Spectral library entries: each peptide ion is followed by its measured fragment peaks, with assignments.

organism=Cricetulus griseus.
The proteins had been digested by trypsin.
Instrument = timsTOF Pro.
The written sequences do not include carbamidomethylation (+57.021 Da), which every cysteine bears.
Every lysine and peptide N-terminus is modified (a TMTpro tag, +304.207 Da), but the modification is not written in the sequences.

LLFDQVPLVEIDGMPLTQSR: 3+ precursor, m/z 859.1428
120.082 [41%] immonium F
158.093 [11%] y(1)-NH3
175.120 [16%] y(1)
183.151 [95%]
211.146 [44%]
229.167 [4%]
253.244 [26%]
255.252 [29%]
259.264 [30%]
263.278 [29%]
267.292 [29%]
310.211 [6%] internal VPL
393.247 [6%]
401.245 [4%]
418.297 [16%] b(1)
423.228 [5%]
429.272 [6%]
439.252 [16%] internal PLVE
457.231 [4%] internal VEID
491.256 [6%] y(4)
531.380 [36%] b(2)
667.360 [9%] internal PLVEID
678.447 [29%] b(3)
684.364 [5%] y(6)-NH3
701.390 [62%] y(6)
793.473 [49%] b(4)
810.505 [10%]
832.431 [11%] y(7)
889.453 [56%] y(8)
893.537 [12%] a(5)
920.533 [5%]
921.535 [99%] b(5)
992.605 [11%] a(6)
1004.480 [53%] y(9)
1020.604 [100%] b(6)
1117.565 [26%] y(10)
1230.735 [7%] b(8)
1246.605 [32%] y(11)
1345.680 [13%] y(12)
1555.820 [19%] y(14)
Conf.: near certain, 99%

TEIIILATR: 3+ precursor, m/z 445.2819
100.074 [11%]
116.072 [17%]
136.077 [5%]
169.135 [11%]
173.145 [5%]
175.120 [15%] y(1)
178.159 [4%]
184.111 [4%]
199.183 [6%]
223.169 [9%]
227.178 [5%]
251.251 [81%]
253.243 [74%]
257.256 [100%]
261.194 [93%]
263.178 [97%]
267.292 [91%]
276.165 [4%] y(2)
281.154 [9%]
283.191 [6%]
289.181 [10%]
305.209 [8%]
311.176 [5%]
313.262 [12%]
315.180 [26%]
330.181 [5%] y(3)-NH3
347.207 [11%] y(3)
349.382 [4%]
369.224 [6%]
406.264 [15%] b(1)
460.287 [27%] y(4)
477.263 [5%]
507.309 [17%] a(2)
517.293 [6%] b(2)-H2O
535.305 [43%] b(2)
537.315 [4%]
573.370 [17%] y(5)
620.392 [9%] a(3)
648.388 [13%] b(3)
686.462 [6%] y(6)
Conf.: near certain, 99%

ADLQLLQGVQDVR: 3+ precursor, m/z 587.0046
142.096 [18%]
158.093 [19%] y(1)-NH3
169.077 [10%]
175.120 [38%] y(1)
181.062 [8%]
187.109 [7%]
201.109 [10%]
223.162 [5%]
229.159 [6%]
231.132 [16%]
239.150 [9%]
253.241 [61%]
255.249 [79%]
257.162 [100%] y(2)-NH3
261.267 [76%]
265.283 [56%]
267.290 [73%]
274.187 [17%] y(2)
279.159 [10%]
281.140 [21%]
311.165 [7%]
335.146 [15%]
345.238 [5%]
371.169 [9%]
376.251 [7%] b(1)
395.208 [5%]
490.277 [9%]
491.278 [88%] b(2)
576.364 [8%] a(3)
604.358 [54%] b(3)
621.388 [14%]
673.360 [47%] y(6)
675.379 [7%]
704.422 [24%] a(4)
732.420 [84%] b(4)
784.394 [15%] y(7)-NH3
801.420 [40%] y(7)
845.502 [21%] b(5)
914.503 [25%] y(8)
1027.585 [9%] y(9)
Conf.: near certain, 99%